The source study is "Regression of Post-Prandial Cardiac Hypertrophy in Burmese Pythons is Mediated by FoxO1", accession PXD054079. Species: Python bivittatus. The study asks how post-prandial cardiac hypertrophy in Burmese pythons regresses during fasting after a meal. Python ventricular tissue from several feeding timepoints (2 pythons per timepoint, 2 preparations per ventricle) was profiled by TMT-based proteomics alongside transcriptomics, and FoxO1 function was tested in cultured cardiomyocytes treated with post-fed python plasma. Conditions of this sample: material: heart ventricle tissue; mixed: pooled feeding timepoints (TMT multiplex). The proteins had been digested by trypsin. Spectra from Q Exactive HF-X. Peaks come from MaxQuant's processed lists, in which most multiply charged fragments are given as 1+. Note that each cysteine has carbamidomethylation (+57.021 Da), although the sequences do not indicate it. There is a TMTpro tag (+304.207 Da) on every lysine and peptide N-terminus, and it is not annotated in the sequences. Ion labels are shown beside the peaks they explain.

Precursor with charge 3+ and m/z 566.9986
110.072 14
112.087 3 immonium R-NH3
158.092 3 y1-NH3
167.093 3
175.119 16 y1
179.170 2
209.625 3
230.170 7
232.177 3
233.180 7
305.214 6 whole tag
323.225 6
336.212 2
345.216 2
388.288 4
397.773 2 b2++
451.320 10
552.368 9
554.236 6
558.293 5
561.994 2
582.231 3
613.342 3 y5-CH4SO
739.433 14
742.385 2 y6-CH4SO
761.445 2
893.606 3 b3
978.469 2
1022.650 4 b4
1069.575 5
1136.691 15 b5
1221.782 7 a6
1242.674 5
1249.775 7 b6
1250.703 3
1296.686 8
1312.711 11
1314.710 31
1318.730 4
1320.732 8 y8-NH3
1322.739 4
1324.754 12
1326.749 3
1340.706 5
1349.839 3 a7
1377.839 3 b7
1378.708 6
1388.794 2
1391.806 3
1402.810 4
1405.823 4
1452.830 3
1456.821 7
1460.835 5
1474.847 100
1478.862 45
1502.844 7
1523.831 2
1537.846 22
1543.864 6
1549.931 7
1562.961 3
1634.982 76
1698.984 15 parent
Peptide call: GKVENIQM[Oxidation]R
P(correct): 0.90
Mass error: -0.2 ppm; Bond coverage: 7 of 8; Source protein: Lupus La protein (SSB, A0A9F2R6I9); Taxon: Python bivittatus